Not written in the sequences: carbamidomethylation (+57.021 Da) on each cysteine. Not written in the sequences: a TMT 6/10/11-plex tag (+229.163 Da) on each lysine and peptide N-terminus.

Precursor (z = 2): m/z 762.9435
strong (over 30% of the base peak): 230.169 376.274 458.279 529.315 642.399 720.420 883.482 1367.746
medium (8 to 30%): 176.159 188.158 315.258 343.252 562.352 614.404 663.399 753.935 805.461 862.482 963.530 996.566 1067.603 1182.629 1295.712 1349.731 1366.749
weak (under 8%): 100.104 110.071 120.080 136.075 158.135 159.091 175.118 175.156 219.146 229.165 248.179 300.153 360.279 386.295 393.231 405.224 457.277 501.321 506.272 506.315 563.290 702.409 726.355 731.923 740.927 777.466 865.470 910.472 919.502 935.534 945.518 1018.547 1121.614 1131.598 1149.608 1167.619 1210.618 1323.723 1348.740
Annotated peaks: {"Y immonium": 136.075, "W immonium": 159.091, "tag ion": 230.169, "int DAI": 300.153, "a1": 315.258, "b1": 343.252, "y1": 376.274, "b2": 458.279, "a3": 501.321, "b3": 529.315, "y2": 562.352, "a4": 614.404, "b4": 642.399, "y3": 663.399, "y4-H2O": 702.409, "y4": 720.420, "precursor-H2O^2": 753.935, "a5": 777.466, "b5": 805.461, "b6": 862.482, "y5-H2O": 865.470, "y5": 883.482, "a7": 935.534, "b7-H2O": 945.518, "b7": 963.530, "y6": 996.566, "y7": 1067.603, "a8": 1121.614, "b8-H2O": 1131.598, "b8": 1149.608, "y8": 1182.629}
Likeliest peptide: LDAIYGTWK (prob. 99%)
Calculated monoisotopic mass: 1523.8754 Da
Precursor error: -1.9 ppm
Intensity explained: 77%
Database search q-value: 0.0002
Protein's organism: Nematostella vectensis
Measured neutral mass: 1523.872 Da

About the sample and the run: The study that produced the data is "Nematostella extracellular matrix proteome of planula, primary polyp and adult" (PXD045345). Derived from Nematostella vectensis. The sample: material: decellularized mesoglea (extracellular matrix). Peptides were produced with trypsin as the protease. The instrument in this experiment was Q Exactive.